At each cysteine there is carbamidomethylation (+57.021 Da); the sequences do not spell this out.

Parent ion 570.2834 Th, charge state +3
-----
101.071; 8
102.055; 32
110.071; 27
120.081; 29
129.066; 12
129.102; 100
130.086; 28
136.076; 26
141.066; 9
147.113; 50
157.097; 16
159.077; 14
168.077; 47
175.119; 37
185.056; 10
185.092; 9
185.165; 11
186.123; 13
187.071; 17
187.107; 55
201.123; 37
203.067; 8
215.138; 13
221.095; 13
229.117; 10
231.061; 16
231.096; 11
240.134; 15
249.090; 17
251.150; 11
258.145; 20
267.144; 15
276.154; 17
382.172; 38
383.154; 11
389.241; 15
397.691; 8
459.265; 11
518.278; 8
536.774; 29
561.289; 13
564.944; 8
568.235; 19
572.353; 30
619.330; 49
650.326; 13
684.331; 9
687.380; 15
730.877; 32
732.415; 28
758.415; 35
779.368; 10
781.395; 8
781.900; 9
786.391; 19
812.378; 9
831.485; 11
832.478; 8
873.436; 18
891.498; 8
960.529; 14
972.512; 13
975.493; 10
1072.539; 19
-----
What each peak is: 147.113 (y1), 276.154 (y2), 389.241 (y3), 518.278 (y4), 619.330 (y5), 732.415 (y6), 831.485 (y7), 960.529 (y8), 730.877 (y13++), 781.395 (y14++), 249.090 (b2), 129.102 (y1-H2O), 130.086 (y1-NH3), 258.145 (y2-H2O), 185.092 (b2-CH4SO), 221.095 (a2), 102.055 (Imm-E), 781.900 (y14++ M+1)
Ranked matches: {"M[Oxidation]TGEEGKEVITEIEK": "high"}
Modified residues: oxidation on M1
Chemical formula: C71H121N17O29S
Protein: Telomere-associated protein RIF1 (RIF1, Q5UIP0)
Taxon: Homo sapiens
Stretches of unproven order: G3-K7

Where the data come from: Sample: Homo sapiens. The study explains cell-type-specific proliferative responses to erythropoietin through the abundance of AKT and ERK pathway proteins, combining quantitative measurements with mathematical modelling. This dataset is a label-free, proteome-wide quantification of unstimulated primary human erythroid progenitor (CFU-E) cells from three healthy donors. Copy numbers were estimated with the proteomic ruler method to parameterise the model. Recorded for this sample: strain: primary erythroid progenitor (CFU-E) cells; material: whole cell lysate; clinical group: healthy donor; treatment: unstimulated, growth factor deprived; method: label-free LC-MS/MS, Q Exactive. The digest was prepared with trypsin. Fragmentation method: HCD.